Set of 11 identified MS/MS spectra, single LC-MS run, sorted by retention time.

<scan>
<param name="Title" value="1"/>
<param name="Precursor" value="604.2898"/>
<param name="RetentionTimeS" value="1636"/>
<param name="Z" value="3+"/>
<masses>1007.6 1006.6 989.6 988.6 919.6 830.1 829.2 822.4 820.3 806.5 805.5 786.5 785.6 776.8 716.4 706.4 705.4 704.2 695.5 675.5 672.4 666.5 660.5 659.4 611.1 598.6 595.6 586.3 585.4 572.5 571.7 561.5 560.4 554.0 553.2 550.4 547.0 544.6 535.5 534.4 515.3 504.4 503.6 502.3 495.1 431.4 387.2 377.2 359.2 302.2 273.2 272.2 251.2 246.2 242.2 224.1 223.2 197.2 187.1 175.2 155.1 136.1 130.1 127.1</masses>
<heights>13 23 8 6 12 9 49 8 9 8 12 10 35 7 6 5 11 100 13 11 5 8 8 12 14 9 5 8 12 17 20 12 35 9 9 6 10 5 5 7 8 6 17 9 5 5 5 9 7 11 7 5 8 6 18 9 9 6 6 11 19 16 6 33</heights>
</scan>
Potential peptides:
#1 GPSYGEDVSNTTTAQKR (prob. 0.99)
Precursor mass error: -1.0 ppm
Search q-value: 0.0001
Protein: Protein PML (PML, P29590)
Protein positions: 461-477
Organism: Homo sapiens
Ion assignments: [(127.1, "a2"), (136.1, "imm Y"), (155.1, "b2"), (175.2, "y1"), (242.2, "b3"), (302.2, "y5^2+"), (377.2, "a4"), (387.2, "b4-18"), (431.4, "y3"), (502.3, "y4"), (553.2, "y10^2+ or y15^3+"), (585.4, "y5-18 or y16^3+"), (598.6, "precursor-18^3+"), (611.1, "y11^2+"), (675.5, "y12^2+"), (704.2, "y13^2+"), (785.6, "y14^2+"), (805.5, "y7"), (806.5, "y7 isotope"), (829.2, "y15^2+"), (919.6, "y8"), (1006.6, "y9 or b10")]

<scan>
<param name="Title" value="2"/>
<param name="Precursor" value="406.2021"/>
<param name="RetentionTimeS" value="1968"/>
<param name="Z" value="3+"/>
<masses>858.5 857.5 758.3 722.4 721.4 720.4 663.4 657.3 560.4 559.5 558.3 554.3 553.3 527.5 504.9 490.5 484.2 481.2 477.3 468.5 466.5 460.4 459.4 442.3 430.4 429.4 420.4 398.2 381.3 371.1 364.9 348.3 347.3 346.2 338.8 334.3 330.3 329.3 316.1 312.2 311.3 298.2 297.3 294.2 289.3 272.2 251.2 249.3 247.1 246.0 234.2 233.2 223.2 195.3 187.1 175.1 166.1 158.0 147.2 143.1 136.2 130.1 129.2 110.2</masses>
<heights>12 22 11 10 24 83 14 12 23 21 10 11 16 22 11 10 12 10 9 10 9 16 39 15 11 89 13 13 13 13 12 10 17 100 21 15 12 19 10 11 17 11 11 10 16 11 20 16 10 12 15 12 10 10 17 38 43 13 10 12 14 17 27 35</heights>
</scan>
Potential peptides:
#1 VM[+15.9949]LHGCTIGNR (prob. 0.90)
Ion assignments: [(110.2, "imm H"), (175.1, "y1"), (249.3, "b4^2+"), (289.3, "y2"), (329.3, "b6^2+ or y3-17"), (346.2, "y3"), (429.4, "y8^2+"), (442.3, "y4-17"), (459.4, "y4"), (460.4, "y4 isotope"), (559.5, "y10^2+"), (560.4, "y5"), (657.3, "b6"), (663.4, "y6"), (720.4, "y7"), (721.4, "y7 isotope"), (758.3, "b7"), (857.5, "y8"), (858.5, "y8 isotope")]

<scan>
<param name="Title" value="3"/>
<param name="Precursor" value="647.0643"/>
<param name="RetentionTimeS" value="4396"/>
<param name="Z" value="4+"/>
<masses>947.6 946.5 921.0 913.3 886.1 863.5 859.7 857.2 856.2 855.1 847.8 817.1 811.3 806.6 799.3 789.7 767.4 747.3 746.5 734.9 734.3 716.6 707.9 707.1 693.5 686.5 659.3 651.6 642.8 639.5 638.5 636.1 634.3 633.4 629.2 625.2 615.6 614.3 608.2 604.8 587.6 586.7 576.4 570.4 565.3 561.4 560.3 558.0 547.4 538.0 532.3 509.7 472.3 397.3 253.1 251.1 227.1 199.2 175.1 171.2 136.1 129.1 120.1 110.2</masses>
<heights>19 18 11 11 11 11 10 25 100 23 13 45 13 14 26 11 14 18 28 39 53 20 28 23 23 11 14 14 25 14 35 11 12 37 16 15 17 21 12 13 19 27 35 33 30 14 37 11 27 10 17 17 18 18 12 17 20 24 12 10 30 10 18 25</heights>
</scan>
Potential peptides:
#1 HDADRVCGFQFHPESILTTQGAR (prob. 0.90)
Ion assignments: [(120.1, "imm F"), (175.1, "y1"), (253.1, "b2"), (532.3, "y5"), (565.3, "b10^2+"), (576.4, "b15^3+"), (633.4, "y6"), (634.3, "y6 isotope"), (642.8, "precursor-18^4+"), (746.5, "y7"), (817.1, "y22^3+"), (859.7, "y8"), (946.5, "y9 or y17^2+")]

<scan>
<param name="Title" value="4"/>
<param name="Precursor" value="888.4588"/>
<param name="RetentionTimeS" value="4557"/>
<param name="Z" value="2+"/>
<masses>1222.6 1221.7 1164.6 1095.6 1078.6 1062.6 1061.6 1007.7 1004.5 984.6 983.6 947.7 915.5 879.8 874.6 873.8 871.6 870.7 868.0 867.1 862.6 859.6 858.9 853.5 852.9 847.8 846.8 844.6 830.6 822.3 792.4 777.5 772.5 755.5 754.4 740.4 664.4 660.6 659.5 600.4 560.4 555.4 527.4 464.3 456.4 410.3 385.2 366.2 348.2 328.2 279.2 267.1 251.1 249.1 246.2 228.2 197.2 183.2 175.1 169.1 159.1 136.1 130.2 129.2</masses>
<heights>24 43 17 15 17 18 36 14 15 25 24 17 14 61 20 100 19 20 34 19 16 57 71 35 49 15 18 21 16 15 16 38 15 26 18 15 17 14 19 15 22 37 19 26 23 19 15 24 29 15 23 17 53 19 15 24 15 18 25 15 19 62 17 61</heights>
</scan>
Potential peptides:
#1 KVLDVGCGGGILAESMAR (prob. 0.90)
Ion assignments: [(175.1, "y1"), (228.2, "b2"), (246.2, "y2"), (456.4, "b4"), (464.3, "y4"), (527.4, "a5"), (555.4, "b5"), (664.4, "y6"), (754.4, "b8-18"), (755.5, "b8-17"), (772.5, "b8"), (777.5, "y7"), (879.8, "precursor-18^2+"), (947.7, "y9"), (1004.5, "y10"), (1061.6, "y11"), (1062.6, "y11 isotope"), (1095.6, "b12-17"), (1164.6, "y12"), (1221.7, "y13"), (1222.6, "y13 isotope")]

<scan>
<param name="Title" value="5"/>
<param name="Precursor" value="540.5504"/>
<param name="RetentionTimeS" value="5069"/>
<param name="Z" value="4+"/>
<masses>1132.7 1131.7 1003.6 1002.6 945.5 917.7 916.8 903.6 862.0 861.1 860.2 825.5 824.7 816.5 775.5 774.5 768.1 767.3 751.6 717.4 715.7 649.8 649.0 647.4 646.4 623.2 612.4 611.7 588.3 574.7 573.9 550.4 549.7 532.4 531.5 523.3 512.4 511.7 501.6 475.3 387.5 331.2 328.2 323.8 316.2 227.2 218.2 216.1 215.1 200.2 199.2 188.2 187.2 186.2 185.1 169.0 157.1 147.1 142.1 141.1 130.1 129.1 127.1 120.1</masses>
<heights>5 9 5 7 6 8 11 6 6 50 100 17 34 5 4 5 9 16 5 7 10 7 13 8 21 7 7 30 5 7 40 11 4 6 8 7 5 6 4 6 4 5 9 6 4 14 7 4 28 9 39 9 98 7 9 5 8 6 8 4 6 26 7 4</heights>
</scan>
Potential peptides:
#1 DVIIADCGKIEVEKPFAIAK (prob. 0.90)
Protein: Peptidyl-prolyl cis-trans isomerase B (PPIB, P23284)
Protein positions: 196-215
Organism: Homo sapiens
Ion assignments: [(120.1, "imm F"), (129.1, "y1-18"), (147.1, "y1"), (187.2, "a2"), (215.1, "b2"), (218.2, "y2"), (323.8, "y6^2+"), (328.2, "b3"), (331.2, "y3"), (550.4, "y15^3+"), (573.9, "y16^3+"), (611.7, "y17^3+"), (646.4, "y6"), (647.4, "y6 isotope"), (649.0, "y18^3+"), (715.7, "y13^2+"), (767.3, "y14^2+"), (774.5, "y7"), (824.7, "y15^2+"), (860.2, "y16^2+"), (903.6, "y8"), (916.8, "y17^2+"), (1002.6, "y9"), (1003.6, "y9 isotope"), (1131.7, "y10"), (1132.7, "y10 isotope")]

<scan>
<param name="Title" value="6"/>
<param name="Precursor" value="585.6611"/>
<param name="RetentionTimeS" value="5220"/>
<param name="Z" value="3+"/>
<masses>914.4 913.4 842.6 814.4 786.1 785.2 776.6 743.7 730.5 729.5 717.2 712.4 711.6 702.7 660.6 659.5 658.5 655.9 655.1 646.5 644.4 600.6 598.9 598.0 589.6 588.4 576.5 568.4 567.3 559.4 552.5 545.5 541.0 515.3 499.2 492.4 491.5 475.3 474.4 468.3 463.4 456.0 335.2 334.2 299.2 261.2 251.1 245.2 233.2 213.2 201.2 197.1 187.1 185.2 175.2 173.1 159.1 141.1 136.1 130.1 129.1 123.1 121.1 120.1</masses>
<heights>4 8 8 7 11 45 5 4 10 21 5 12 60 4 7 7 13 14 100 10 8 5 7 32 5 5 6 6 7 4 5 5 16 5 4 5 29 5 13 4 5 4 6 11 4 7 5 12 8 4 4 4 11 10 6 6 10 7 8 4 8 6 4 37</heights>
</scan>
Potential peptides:
#1 GEFLNNVAQALGRPLR (prob. 0.99)
Precursor mass error: +1.5 ppm
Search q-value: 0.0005
Ion assignments: [(120.1, "imm F"), (159.1, "a2"), (175.2, "y1"), (187.1, "b2"), (334.2, "b3"), (491.5, "y9^2+"), (541.0, "y10^2+"), (598.0, "y11^2+"), (655.1, "y12^2+"), (711.6, "y13^2+ or y6"), (785.2, "y14^2+")]

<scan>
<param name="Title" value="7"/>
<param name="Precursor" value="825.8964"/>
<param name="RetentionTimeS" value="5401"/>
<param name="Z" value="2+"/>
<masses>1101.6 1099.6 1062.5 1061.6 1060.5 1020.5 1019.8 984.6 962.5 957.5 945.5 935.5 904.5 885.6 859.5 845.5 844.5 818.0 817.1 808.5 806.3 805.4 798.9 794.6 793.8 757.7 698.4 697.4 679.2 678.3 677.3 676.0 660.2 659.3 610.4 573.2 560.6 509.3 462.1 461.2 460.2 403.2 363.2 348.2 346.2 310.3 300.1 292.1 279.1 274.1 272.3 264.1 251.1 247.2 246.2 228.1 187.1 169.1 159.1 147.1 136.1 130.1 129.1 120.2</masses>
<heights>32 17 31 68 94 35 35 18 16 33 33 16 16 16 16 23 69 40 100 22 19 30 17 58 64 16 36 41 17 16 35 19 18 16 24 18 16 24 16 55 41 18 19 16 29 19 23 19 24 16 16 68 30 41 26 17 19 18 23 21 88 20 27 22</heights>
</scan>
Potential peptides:
#1 QYADICLFSTAQYK (prob. 0.90)
Protein: Beta-arrestin-2 (ARRB2, P32121)
Protein positions: 238-251
Organism: Homo sapiens
Ion assignments: [(120.2, "imm F"), (129.1, "y1-18"), (136.1, "imm Y"), (147.1, "y1"), (264.1, "a2"), (274.1, "b2-18"), (292.1, "b2"), (310.3, "y2"), (346.2, "b3-17"), (363.2, "b3"), (460.2, "b4-18"), (461.2, "b4-17"), (462.1, "b4-17 isotope"), (509.3, "y4"), (573.2, "b5-18"), (610.4, "y5"), (677.3, "b6-17"), (678.3, "b6-17 isotope"), (697.4, "y6"), (817.1, "precursor-18^2+"), (844.5, "y7"), (845.5, "y7 isotope"), (957.5, "y8"), (1060.5, "y9"), (1061.6, "y9 isotope")]

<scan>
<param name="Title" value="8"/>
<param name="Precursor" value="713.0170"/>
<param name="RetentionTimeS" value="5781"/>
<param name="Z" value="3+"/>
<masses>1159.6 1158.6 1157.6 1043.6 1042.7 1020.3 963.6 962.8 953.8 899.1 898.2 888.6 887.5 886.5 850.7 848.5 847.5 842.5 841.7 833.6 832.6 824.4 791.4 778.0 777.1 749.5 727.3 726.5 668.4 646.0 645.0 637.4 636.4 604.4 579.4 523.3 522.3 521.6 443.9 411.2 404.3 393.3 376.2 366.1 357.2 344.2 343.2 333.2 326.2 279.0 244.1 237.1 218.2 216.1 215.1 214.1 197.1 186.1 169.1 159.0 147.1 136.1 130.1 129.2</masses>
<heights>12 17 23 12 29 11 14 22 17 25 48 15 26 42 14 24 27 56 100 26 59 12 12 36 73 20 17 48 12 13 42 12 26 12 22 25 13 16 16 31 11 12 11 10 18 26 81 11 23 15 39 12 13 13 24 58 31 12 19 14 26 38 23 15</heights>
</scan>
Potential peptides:
#1 VNEIETYMDGVHLICTTAK (prob. 0.90)
Ion assignments: [(129.2, "y1-18"), (130.1, "y1-17"), (136.1, "imm Y"), (147.1, "y1"), (186.1, "a2"), (197.1, "b2-17"), (214.1, "b2"), (218.2, "y2"), (326.2, "b3-17"), (343.2, "b3"), (443.9, "y8^2+"), (523.3, "y5"), (579.4, "y11^2+"), (636.4, "y6"), (637.4, "y6 isotope"), (645.0, "y12^2+"), (668.4, "b6-18"), (726.5, "y13^2+"), (749.5, "y7"), (777.1, "y14^2+"), (832.6, "y15-18^2+"), (841.7, "y15^2+"), (886.5, "y8"), (887.5, "y8 isotope"), (898.2, "y16^2+"), (962.8, "y17^2+"), (1042.7, "y10"), (1043.6, "y10 isotope"), (1157.6, "y11"), (1158.6, "y11 isotope")]

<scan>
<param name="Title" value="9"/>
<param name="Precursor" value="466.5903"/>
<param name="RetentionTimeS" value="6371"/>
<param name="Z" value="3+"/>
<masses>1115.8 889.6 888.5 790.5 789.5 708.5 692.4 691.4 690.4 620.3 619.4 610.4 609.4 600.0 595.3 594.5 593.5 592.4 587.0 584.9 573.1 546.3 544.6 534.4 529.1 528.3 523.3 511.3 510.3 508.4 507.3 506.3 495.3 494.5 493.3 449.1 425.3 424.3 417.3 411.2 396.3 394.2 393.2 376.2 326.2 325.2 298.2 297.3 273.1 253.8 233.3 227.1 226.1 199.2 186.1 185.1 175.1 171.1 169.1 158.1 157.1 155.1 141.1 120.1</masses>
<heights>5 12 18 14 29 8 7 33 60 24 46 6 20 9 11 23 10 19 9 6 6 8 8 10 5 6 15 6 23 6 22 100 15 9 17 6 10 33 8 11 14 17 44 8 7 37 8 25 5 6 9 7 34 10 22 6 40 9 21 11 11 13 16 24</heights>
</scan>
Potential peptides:
#1 ANPGAVVVAIICDR (prob. 0.90)
Ion assignments: [(157.1, "y1-18"), (158.1, "a2 or y1-17"), (169.1, "b2-17"), (175.1, "y1"), (186.1, "b2"), (253.8, "y4^2+"), (273.1, "y2-17"), (376.2, "y3-17"), (393.2, "y3"), (411.2, "b5"), (493.3, "b6-17"), (506.3, "y4"), (507.3, "y4 isotope"), (510.3, "b6"), (511.3, "b6 isotope"), (592.4, "b7-17"), (609.4, "b7"), (610.4, "b7 isotope"), (619.4, "y5"), (620.3, "y5 isotope"), (690.4, "y6"), (691.4, "y6 isotope"), (708.5, "b8"), (789.5, "y7"), (790.5, "y7 isotope"), (888.5, "y8"), (889.6, "y8 isotope"), (1115.8, "y11")]

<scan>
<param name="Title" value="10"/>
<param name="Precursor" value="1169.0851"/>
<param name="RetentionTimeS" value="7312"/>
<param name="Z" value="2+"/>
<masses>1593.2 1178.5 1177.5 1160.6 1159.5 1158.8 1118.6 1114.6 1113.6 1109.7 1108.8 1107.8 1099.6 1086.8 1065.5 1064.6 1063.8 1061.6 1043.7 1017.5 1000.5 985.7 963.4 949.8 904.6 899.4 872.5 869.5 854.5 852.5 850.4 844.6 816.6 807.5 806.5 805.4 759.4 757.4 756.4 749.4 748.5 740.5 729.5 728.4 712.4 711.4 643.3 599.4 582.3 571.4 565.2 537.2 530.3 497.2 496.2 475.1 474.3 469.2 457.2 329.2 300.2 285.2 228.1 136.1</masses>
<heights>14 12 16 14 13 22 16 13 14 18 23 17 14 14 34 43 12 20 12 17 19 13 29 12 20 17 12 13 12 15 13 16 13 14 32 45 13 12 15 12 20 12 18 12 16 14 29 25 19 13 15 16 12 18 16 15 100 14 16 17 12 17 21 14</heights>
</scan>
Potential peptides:
#1 NSLGNLFSVEVLTGM[+15.9949]GIDPAMR (prob. 0.90)
Precursor mass error: +2.2 ppm
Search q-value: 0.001
Ion assignments: [(457.2, "y4-17"), (469.2, "b5-17"), (474.3, "y4"), (475.1, "y4 isotope"), (571.4, "a6"), (582.3, "b6-17"), (599.4, "b6"), (728.4, "b7-18"), (729.5, "b7-17"), (759.4, "y7"), (805.4, "a8"), (816.6, "b8-17"), (904.6, "a9"), (963.4, "y9"), (1061.6, "b10"), (1064.6, "y10"), (1065.5, "y10 isotope"), (1177.5, "y11"), (1178.5, "y11 isotope")]

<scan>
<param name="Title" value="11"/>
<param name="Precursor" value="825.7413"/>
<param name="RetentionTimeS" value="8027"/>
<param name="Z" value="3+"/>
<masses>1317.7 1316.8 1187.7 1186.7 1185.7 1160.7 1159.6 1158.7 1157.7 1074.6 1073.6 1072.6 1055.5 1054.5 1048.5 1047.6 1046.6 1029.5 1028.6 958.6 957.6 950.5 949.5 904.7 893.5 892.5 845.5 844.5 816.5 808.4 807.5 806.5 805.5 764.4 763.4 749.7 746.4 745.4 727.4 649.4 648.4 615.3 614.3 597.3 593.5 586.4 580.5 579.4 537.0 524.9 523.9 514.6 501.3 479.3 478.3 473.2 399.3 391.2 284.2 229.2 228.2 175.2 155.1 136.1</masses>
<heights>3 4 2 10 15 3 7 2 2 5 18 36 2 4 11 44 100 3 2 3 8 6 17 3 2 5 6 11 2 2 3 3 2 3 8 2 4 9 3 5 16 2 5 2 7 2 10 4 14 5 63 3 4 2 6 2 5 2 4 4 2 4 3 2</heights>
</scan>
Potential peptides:
#1 ESFHLMVLDLMLPGEDGLSICR (prob. 0.90)
Ion assignments: [(175.2, "y1"), (391.2, "y3"), (478.3, "y4"), (501.3, "b4"), (523.9, "y10^2+"), (537.0, "b9^2+"), (580.5, "y11^2+"), (586.4, "a5"), (593.5, "b10^2+"), (614.3, "b5"), (615.3, "b5 isotope"), (648.4, "y6"), (649.4, "y6 isotope"), (727.4, "b6-18"), (745.4, "b6"), (746.4, "b6 isotope"), (763.4, "y7"), (764.4, "y7 isotope"), (807.5, "y15-18^2+"), (844.5, "b7"), (845.5, "b7 isotope"), (892.5, "y8"), (893.5, "y8 isotope"), (949.5, "y9"), (950.5, "y9 isotope"), (957.6, "b8"), (958.6, "b8 isotope"), (1028.6, "y10-18"), (1029.5, "y10-17"), (1046.6, "y10"), (1047.6, "y10 isotope"), (1054.5, "b9-18"), (1055.5, "b9-18 isotope"), (1072.6, "b9"), (1073.6, "b9 isotope"), (1157.7, "a10"), (1159.6, "y11"), (1160.7, "y11 isotope"), (1185.7, "b10"), (1186.7, "b10 isotope"), (1316.8, "b11"), (1317.7, "b11 isotope")]

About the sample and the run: The digest was prepared with trypsin. Instrument: Orbitrap Fusion, HCD. Fragment m/z values are accurate only to about 0.5.